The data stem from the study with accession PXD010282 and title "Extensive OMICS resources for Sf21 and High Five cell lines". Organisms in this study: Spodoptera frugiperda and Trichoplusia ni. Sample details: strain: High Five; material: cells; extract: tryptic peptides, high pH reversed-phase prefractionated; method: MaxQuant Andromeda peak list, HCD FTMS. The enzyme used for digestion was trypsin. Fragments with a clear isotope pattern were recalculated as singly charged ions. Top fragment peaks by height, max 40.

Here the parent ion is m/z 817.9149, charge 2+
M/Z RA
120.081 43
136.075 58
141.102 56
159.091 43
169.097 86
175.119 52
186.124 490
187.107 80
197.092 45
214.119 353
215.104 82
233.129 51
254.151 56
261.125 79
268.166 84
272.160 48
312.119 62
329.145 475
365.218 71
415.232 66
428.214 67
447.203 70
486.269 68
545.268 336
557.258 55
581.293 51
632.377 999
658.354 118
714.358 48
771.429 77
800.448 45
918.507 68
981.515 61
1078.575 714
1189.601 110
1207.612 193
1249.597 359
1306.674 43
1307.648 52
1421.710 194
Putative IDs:
#1 NVDVEPYWPGLFAK (99%)
Theoretical neutral mass: 1633.8140 Da | Precursor error: +0.7 ppm | Measured neutral mass: 1633.815 Da | Specificity: one end was not made by the enzyme
Assigned peaks: imm F = 120.081; imm Y = 136.075; imm W = 159.091; a2 = 186.124; int. VD-CO = 187.107; b2-NH3 = 197.092; b2 = 214.119; int. VD = 215.104; int. PY-CO = 233.129; int. PY = 261.125; int. PGL = 268.166; b3-NH3 = 312.119; b3 = 329.145; y3 = 365.218; int. PGLF = 415.232; b4 = 428.214; int. PYW = 447.203; int. PGLFA = 486.269; b5 = 557.258; y6 = 632.377; int. PYWPGL = 714.358; y8 = 981.515; y9 = 1078.575; y10-H2O = 1189.601; y10 = 1207.612; y11 = 1306.674; y12 = 1421.710